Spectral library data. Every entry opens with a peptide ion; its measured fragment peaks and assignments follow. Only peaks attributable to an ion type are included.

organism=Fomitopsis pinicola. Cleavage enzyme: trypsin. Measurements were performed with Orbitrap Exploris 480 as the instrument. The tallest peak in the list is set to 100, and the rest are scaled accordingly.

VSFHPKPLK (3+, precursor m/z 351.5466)
120.081 100 F immonium
129.102 41 y1-H2O
130.086 17 y1-NH3
147.113 27 y1
159.113 6 a2
260.197 6 y2
354.154 12 int(SFH-H2O)
357.249 36 y3
360.232 11 y6++
372.165 15 int(SFH)
477.282 13 y8++
582.397 33 y5
Certainty: confident

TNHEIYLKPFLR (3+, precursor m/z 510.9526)
120.081 8 F immonium
136.075 21 Y immonium
158.092 4 y1-NH3
175.119 17 y1
242.188 4 int(LK)
266.667 20 y4++
267.109 9 int(HE)
288.204 4 y2
353.158 6 b3
380.193 4 int(HEI)
435.274 12 y3
482.202 12 b4
515.302 5 y4-NH3
532.325 100 y4
578.261 7 b5-NH3
595.279 15 b5
658.385 7 y10++
660.422 13 y5
740.330 6 b6-H2O
741.327 7 b6-NH3
758.354 13 b6
773.498 7 y6
871.440 4 b7
936.560 8 y7
1049.653 7 y8
Certainty: confident

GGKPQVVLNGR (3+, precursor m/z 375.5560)
158.093 17 y1-NH3
175.119 80 y1
226.120 32 b3-NH3
325.187 19 b7-NH3++
329.155 20 y3-NH3
346.182 44 y3
459.266 100 y4
468.255 44 b5
558.334 45 y5
567.323 48 b6
Certainty: confident